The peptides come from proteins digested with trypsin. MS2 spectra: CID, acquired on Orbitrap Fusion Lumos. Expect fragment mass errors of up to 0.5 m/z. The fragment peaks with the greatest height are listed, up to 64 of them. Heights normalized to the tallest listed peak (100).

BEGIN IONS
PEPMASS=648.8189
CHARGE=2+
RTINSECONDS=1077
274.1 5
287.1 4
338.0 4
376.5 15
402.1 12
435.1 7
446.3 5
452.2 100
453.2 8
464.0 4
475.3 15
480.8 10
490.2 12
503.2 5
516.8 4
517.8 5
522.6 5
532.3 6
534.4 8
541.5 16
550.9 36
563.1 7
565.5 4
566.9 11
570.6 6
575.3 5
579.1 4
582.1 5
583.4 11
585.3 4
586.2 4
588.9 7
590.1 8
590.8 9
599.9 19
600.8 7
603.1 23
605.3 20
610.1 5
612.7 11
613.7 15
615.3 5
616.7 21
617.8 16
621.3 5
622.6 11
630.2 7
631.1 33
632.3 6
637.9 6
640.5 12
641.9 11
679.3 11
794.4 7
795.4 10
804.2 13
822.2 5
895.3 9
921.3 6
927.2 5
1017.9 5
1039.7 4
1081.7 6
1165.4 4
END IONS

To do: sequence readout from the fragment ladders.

From precursor m/z 648.8189 and charge 2+, the neutral mass comes to 1295.623 Da.

y series read C-terminus first; origin at water plus a proton (19.018):
y1 376.5: +357.5 = K(+229.16)
y2 475.3: +98.8 = V
y3 622.6: +147.3 = maybe F, or M(+15.99)
y4 679.3: +56.7 = G
y6 895.3: +216.0 = possibly D + T, or E + S (order not shown)
y(n) 1081.7: +186.4 = possibly W, or A + D, or E + G, or S + V (order not shown)
Last y ion to MH+: 214.9 = possibly N + T, or Q + S (order not shown)

Series: b; read from: N-terminus; start: a proton (1.007):
b(n) 287.1: +286.1 = a gap that this step does not resolve
b(n) 402.1: +115.0 = D
b(n) 503.2: +101.1 = T
b(n) 822.2: +319.0 = possibly R + Y (order not shown)
b(n) 921.3: +99.1 = V
Gap from the last b ion to MH+ - H2O: 357.3 = K(+229.16)

b 287.1 plus y 1081.7 differs from the neutral mass plus two protons by 71.2 = A
b 503.2 plus y 679.3 differs from the neutral mass plus two protons by 115.1 = D

Partial sequence: {214.9}ADTDG{147.3}VK[TMT6plex].

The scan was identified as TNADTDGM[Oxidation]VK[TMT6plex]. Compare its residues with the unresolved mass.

TN weighs 215.091, for the gap of 214.9.
M[Oxidation] weighs 147.035, for the gap of 147.3.
Peptide mass: 1295.623 Da (calculated).

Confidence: near certain
Peak assignments:
287.1  b3
376.5  y1
402.1  b4
475.3  y2
503.2  b5
541.5  y8++
605.3  y3-NH3
622.6  y3
679.3  y4
804.2  b8-H2O
822.2  b8
895.3  y6
921.3  b9
1081.7  y8